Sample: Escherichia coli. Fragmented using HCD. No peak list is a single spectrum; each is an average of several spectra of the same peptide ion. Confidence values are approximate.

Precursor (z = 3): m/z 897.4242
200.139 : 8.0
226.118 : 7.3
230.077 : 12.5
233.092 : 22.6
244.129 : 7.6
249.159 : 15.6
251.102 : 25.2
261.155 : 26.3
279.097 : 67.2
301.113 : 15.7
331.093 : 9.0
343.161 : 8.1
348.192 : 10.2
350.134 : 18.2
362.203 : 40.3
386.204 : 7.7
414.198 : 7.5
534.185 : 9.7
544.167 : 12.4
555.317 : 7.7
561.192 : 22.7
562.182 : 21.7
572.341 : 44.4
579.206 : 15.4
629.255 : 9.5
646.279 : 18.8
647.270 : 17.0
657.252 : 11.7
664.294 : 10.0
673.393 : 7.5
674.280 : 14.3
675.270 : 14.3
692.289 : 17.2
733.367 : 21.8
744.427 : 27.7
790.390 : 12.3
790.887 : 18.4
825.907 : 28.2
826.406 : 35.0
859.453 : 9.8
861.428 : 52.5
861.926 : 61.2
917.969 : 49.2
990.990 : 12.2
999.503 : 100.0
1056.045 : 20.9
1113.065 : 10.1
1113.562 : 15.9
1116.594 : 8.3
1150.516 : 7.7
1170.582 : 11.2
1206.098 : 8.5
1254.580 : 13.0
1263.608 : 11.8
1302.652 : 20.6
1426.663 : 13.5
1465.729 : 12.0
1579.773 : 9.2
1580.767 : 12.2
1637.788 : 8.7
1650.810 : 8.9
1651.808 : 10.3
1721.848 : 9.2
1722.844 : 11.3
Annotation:
ion	m/z
y_18(2+)	999.503
b_2	279.097
y_16(2+) iso1	861.926
y_16(2+)	861.428
y_17(2+)	917.969
y_5	572.341
y_3	362.203
y_15(2+) iso1	826.406
y_15(2+)	825.907
y_7	744.427
y_2	261.155
a_2	251.102
y_13(2+)	733.367
b_5-18	562.182
y_19(2+)	1056.045
y_14(2+) iso1	790.887
b_3	350.134
y_20(2+)	1113.562
b_6-18	675.270
y_14(2+)	790.390
y_18-17(2+)	990.990
y_14 iso1	1580.767
y_13	1465.729
y_16 iso1	1722.844
y_15 iso1	1651.808
int(YLA)	348.192
y_8	859.453
y_14	1579.773
y_16	1721.848
y_15	1650.810
y_10	1116.594
y_5-17	555.317
y_2-17	244.129
y_6	673.393
Putative IDs:
- YDAN[Deamidated]N[Deamidated]IYLAANYGETRN[Deamidated]ATPITNK, probability 85%
- YDAN[Deamidated]NIYLAAN[Deamidated]YGETRN[Deamidated]ATPITNK, probability 15%
PTMs: deamidation on N4, deamidation on N5 and deamidation on N17
Chemical formula: C117H176N30O43
Bonds covered: 17 of 23
Organism: Escherichia coli
Order taken from the database: Y1-D2, Y12-E14, T15-R16, P20-I21, N23-K24